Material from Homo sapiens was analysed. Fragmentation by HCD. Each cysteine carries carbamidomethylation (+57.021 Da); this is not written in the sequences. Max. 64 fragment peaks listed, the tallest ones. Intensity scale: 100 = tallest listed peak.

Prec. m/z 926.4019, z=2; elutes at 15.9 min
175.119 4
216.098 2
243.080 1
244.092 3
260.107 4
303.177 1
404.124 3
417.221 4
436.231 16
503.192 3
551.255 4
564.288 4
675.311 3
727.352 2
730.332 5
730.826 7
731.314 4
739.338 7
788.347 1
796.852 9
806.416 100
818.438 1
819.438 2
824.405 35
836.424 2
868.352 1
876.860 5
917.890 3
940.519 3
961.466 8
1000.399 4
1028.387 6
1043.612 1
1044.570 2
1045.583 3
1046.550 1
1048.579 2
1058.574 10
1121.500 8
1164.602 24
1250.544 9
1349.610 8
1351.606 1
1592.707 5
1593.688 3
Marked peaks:
m/z 175.119: y1 +R
m/z 303.177: y2 +Q
m/z 417.221: y3 +N
m/z 564.288: y4 +F
m/z 727.352: y5 +Y
m/z 824.405: y6 +P
m/z 961.466: y7 +H
m/z 1121.500: y8 +C
m/z 1250.544: y9 +E
m/z 1349.610: y10 +V
m/z 675.311: y10^2
m/z 739.338: y11^2 +Q
m/z 1592.707: y12 +N[Deamidated]
m/z 796.852: y12^2
m/z 876.860: y13^2 +C
m/z 260.107: b2 +VC
m/z 503.192: b4 +N[Deamidated]Q
m/z 731.314: b6 +VE
m/z 1028.387: b8 +CH
m/z 730.332: y11-H2O^2
m/z 730.826: y11-NH3^2
m/z 788.347: y12-NH3^2
m/z 868.352: y13-NH3^2
m/z 1000.399: a8
m/z 917.890: precursor-NH3^2
m/z 216.098: internal N[Deamidated]Q-CO
m/z 244.092: internal N[Deamidated]Q
m/z 404.124: internal CN[Deamidated]Q
Proposed sequence: VCN[Deamidated]QVECHPYFNQR [fairly confident, 95%]; alternatively VCNQ[Deamidated]VECHPYFNQR [doubtful, 5%]
The doubt is over which residue is modified.
Modifications: deamidation on N3 | Molecular formula: C78H114N24O25S2 | Calculated mass: 1850.7828 Da | Precursor mass error: +3.5 ppm | Bonds covered: 13 of 13